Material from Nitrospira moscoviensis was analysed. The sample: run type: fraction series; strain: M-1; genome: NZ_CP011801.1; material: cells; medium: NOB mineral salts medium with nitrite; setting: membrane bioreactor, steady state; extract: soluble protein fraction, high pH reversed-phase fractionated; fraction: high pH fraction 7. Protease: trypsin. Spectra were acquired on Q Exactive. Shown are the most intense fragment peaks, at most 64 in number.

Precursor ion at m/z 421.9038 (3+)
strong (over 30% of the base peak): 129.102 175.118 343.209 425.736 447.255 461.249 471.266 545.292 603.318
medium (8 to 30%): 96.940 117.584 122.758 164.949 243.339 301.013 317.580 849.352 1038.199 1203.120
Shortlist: {"RRPPASQGAPAR": "90%"}
Share of listed intensity explained: 44%
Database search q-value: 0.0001
Protein match: Putative Fe-S oxidoreductase (NITMOv2_4340, A0A0K2GIF4)
Location: 171-182
Species: Nitrospira moscoviensis
Observed mass: 1262.690 Da
Peak assignments: 175.118 -> y1; 461.249 -> b9^2; 343.209 -> y3; 471.266 -> y5; 425.736 -> b8^2; 545.292 -> b11^2